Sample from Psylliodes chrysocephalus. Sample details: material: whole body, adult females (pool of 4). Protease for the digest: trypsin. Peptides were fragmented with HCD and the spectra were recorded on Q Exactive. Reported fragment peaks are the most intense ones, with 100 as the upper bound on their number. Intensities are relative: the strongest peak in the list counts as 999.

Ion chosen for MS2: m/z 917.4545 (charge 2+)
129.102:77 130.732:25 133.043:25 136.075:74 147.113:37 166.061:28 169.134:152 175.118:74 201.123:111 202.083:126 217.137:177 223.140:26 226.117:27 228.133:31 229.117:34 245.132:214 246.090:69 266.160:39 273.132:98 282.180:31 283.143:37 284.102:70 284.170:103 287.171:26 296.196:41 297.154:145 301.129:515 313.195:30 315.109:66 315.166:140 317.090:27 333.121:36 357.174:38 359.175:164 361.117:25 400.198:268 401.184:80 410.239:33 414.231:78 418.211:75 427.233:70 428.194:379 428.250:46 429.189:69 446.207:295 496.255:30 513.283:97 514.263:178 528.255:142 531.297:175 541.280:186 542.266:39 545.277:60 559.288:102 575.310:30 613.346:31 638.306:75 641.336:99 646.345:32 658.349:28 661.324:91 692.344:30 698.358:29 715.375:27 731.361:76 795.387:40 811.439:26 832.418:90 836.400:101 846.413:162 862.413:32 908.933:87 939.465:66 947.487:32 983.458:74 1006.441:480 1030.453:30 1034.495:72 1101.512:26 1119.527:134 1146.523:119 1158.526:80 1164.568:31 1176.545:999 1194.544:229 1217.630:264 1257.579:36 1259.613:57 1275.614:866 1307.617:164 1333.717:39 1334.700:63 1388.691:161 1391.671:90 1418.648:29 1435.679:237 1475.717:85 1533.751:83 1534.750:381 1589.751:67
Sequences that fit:
1. LMNSIVGIC[+57.0215]GQFTEHK | 99%
Molecular formula: C79H128N22O24S2; Bonds covered: 12 of 15; Organism: Psylliodes chrysocephalus; Order not shown by the fragments: L1-M2, G10-Q11, T13-E14
Peak labels: y1 (147.113) | y2 (284.170) | y4 (514.263) | y5 (661.324) | y7 (846.413) | y8 (1006.441) | y9 (1119.527) | y10 (1176.545) | y11 (1275.614) | y11++ (638.306) | y12 (1388.691) | y13 (1475.717) | y14 (1589.751) | y14++ (795.387) | b2 (245.132) | b3 (359.175) | b4 (446.207) | b5 (559.288) | b6 (658.349) | b7 (715.375) | y1-H2O (129.102) | y2-H2O (266.160) | y4-H2O (496.255) | y9-H2O (1101.512) | y10-H2O (1158.526) | b4-H2O (428.194) | b5-H2O (541.280) | b5-NH3 (542.266) | b6-NH3 (641.336) | b7-NH3 (698.358) | b8-NH3 (811.439) | a2 (217.137) | a4 (418.211) | a5 (531.297) | parent-NH3++ (908.933) | int. SI (201.123) | int. NS (202.083) | int. MN (246.090) | int. NSI-H2O (297.154) | int. MNS-H2O (315.109) | int. NSI (315.166) | int. MNS (333.121) | int. NSIV (414.231) | imm(C(cam)) (133.043)
Probable co-eluting peptide: YHVQIC[+57.0215]TTTPC[+57.0215]WLR [z=2] - y1 (175.118) | b2 (301.129) | b3 (400.198) | b4 (528.255) | y5 (731.361) | y10 (1307.617) | y11 (1435.679) | y12 (1534.750)